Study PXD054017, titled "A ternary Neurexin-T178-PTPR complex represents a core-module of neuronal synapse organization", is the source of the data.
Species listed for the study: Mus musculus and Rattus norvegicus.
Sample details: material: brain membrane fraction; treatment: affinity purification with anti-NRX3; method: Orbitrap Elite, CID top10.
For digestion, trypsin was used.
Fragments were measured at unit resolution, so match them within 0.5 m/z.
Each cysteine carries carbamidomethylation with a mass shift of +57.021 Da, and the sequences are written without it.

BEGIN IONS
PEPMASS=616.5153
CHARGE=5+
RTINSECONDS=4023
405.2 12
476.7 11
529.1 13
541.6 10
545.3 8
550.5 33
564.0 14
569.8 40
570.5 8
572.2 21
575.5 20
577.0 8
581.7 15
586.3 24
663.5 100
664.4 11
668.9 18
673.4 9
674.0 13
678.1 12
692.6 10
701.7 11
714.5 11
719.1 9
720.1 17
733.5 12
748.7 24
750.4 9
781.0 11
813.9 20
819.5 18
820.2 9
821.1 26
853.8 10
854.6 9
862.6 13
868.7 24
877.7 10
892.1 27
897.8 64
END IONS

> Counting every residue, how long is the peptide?
Its length is 27 residues.

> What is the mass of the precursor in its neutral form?
The neutral mass is 3077.540 Da, from (m/z − 1.00728) × 5.

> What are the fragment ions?
y11^2+ = 663.5; y23^3+ = 897.8; y15^3+ = 569.8; y9^2+ = 550.5; b15^2+ = 821.1; y13^2+ = 748.7; y4 = 529.1; y6 = 714.5; b16^2+ = 877.7

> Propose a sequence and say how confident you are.
MGSISFDFRTTEPNGLILFTHGKPQER
Match confidence: 0.99
Other possibilities: n/a

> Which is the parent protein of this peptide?
Neurexin-3 (Nrxn3, Q6P9K9, Mus musculus), residues 468 to 494; number of other genes with the same peptide: 3.

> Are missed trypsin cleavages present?
Number missed: 1, directly after R9.

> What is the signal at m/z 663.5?
m/z 663.5: y11^2+, the last 11 residues (ILFTHGKPQER), charge 2+.

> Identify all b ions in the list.
b15 and b16.